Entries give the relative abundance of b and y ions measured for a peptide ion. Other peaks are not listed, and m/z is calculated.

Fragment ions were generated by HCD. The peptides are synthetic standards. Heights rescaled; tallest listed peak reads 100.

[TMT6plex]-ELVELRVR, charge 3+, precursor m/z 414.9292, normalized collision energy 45
• 175.119; 43.0 <y1>
• 215.648; 2.0 <y3²⁺>
• 272.190; 26.0 <y4²⁺>
• 274.187; 20.0 <y2>
• 336.711; 1.0 <y5²⁺>
• 359.213; 100.0 <b1>
• 386.245; 3.0 <y6²⁺>
• 430.288; 1.0 <y3>
• 442.787; 4.0 <y7²⁺>
• 472.297; 49.0 <b2>
• 543.373; 8.0 <y4>
• 571.365; 12.0 <b3>
• 672.415; 5.0 <y5>
• 700.408; 5.0 <b4>
• 771.484; 2.0 <y6>
• 884.568; 1.0 <y7>

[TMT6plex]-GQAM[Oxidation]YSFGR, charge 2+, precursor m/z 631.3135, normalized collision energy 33
• 175.119; 100.0 <y1>
• 232.140; 20.0 <y2>
• 287.192; 48.0 <b1>
• 379.209; 29.0 <y3>
• 415.250; 49.0 <b2>
• 466.241; 20.0 <y4>
• 486.287; 50.0 <b3>
• 629.304; 21.0 <y5>
• 633.323; 36.0 <b4>
• 776.340; 2.0 <y6>
• 796.386; 14.0 <b5>
• 847.377; 7.0 <y7>
• 883.418; 16.0 <b6>
• 1030.487; 6.0 <b7>
• 1087.508; 9.0 <b8>

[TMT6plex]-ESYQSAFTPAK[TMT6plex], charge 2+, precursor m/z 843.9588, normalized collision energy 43
• 359.213; 100.0 <b1>
• 376.276; 58.0 <y1>
• 446.245; 99.0 <b2>
• 447.313; 17.0 <y2>
• 544.366; 48.0 <y3>
• 609.308; 43.0 <b3>
• 645.413; 10.0 <y4>
• 737.367; 63.0 <b4>
• 824.399; 38.0 <b5>
• 895.436; 17.0 <b6>
• 1042.504; 7.0 <b7>

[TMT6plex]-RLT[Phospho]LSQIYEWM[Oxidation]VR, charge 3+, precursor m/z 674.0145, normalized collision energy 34
• 175.119; 100.0 <y1>
• 193.639; 51.0 <b1²⁺>
• 250.181; 20.0 <b2²⁺>
• 274.187; 21.0 <y2>
• 304.155; 6.0 <y4²⁺>
• 340.688; 84.0 <b3²⁺>
• 386.271; 15.0 <b1>
• 397.230; 11.0 <b4²⁺>
• 421.223; 14.0 <y3>
• 440.746; 50.0 <b5²⁺>
• 450.208; 7.0 <y6²⁺>
• 504.776; 79.0 <b6²⁺>
• 561.318; 75.0 <b7²⁺>
• 607.302; 84.0 <y4>
• 642.849; 32.0 <b8²⁺>
• 707.371; 53.0 <b9²⁺>
• 736.345; 60.0 <y5>
• 793.453; 15.0 <b4>
• 899.408; 92.0 <y6>
• 1012.492; 44.0 <y7>
• 1140.551; 23.0 <y8>
• 1227.583; 17.0 <y9>
• 1340.667; 15.0 <y10>